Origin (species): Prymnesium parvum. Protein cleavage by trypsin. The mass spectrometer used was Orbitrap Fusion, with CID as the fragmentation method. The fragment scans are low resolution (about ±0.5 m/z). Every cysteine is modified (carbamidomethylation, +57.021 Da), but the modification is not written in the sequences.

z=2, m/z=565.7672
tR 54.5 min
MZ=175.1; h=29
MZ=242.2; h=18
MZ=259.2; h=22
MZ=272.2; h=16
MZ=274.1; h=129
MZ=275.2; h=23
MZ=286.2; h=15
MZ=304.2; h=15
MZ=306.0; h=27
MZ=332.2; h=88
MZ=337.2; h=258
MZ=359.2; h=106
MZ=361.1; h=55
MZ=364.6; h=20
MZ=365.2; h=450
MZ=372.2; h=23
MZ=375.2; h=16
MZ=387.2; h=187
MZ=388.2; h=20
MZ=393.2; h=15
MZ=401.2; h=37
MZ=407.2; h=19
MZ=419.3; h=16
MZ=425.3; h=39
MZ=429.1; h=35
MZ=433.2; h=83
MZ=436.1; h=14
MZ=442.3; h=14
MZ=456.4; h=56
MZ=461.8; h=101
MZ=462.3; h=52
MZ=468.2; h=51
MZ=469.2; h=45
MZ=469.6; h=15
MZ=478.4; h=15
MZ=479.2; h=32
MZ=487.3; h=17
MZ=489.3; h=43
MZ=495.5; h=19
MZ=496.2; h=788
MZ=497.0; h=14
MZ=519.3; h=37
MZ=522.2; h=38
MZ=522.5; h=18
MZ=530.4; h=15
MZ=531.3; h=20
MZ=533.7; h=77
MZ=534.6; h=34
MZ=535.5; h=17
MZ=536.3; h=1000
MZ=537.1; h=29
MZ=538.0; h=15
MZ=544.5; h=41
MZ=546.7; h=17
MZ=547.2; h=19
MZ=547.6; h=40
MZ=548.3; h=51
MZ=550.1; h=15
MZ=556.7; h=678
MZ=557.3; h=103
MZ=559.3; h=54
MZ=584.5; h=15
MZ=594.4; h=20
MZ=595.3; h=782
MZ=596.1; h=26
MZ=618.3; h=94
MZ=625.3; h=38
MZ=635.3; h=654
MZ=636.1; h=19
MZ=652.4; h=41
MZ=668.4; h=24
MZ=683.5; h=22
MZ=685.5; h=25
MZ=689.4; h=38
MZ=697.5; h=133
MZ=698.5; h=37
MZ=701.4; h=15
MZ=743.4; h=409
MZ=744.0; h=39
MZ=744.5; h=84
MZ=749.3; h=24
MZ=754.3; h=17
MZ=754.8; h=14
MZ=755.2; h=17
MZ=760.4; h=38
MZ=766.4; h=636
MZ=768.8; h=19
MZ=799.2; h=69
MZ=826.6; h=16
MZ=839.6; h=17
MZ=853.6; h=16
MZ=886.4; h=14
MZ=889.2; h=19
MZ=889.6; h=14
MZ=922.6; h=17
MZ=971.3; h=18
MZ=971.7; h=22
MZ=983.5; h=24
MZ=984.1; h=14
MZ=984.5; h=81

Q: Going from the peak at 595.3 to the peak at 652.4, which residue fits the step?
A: The interval measures 57.1 and matches glycine (G), residue mass 57.0.

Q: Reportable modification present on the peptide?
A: Yes, the peptide bears cyclisation to pyroglutamate on the N-terminus and oxidation on M8.

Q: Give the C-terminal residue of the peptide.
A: K = lysine.

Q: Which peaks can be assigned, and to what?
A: y5 536.3 | b5 496.2 | b6 595.3 | precursor-H2O 2+ 556.7 | y6 635.3 | y7 766.4 | b4 365.2 | a4 337.2 | y9 2+ 461.8 | y6-NH3 618.3 | y3 332.2 | y8 2+ 433.2 | b10 984.5 | a5 468.2 | b7 652.4 | y5-NH3 519.3 | y5 iso1 537.1 | y7-NH3 749.3 | y2 275.2

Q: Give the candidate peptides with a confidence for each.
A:
#1 (-17.03)-QPGVMVGM(+15.99)GQK: firm